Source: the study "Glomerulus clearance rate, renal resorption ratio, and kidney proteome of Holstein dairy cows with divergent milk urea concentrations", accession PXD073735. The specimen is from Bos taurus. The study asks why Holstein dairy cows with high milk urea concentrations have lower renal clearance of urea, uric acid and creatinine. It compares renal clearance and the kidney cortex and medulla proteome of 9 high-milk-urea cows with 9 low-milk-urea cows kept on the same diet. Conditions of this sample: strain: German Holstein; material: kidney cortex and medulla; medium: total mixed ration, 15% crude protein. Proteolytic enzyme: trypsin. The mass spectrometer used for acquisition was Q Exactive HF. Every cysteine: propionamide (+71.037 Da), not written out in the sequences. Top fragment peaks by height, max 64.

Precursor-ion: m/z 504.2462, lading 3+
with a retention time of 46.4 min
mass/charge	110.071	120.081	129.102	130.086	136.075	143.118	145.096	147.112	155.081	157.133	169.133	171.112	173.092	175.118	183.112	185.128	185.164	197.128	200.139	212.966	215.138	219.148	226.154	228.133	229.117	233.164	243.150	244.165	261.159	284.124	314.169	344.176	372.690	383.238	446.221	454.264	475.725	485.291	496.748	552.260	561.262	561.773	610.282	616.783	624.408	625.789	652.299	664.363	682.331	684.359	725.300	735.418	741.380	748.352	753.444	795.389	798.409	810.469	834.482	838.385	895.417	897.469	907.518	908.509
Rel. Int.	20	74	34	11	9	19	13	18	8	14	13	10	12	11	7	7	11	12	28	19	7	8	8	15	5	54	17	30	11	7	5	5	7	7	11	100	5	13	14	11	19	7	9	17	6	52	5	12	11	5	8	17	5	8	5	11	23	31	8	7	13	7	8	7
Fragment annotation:
mz,ion
175.118,y1 +R
485.291,y4 +GRP
243.150,y4 2+
344.176,y6 2+ +SD
372.690,y7 2+ +G
446.221,y8 2+ +F
496.748,y9 2+ +T
561.262,y10 2+ +E
625.789,y11 2+ +E
682.331,y12 2+ +L
261.159,b2 +FL
552.260,y10-H2O 2+
616.783,y11-H2O 2+
233.164,a2
120.081,imm F
Leading candidate: FLEETFGSDGRPR (very strong, 99%)
Mods: none; Formula: C66H99N19O22; Calculated mass: 1509.7212 Da; Precursor error: -2.9 ppm; Explained intensity: 33%; Backbone bonds with an ion: 9 of 12; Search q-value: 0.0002; Protein: Lysosomal alpha-mannosidase (MAN2B1, Q29451); Protein positions: 179-191; Taxon: Bos taurus; Neutral mass: 1509.717 Da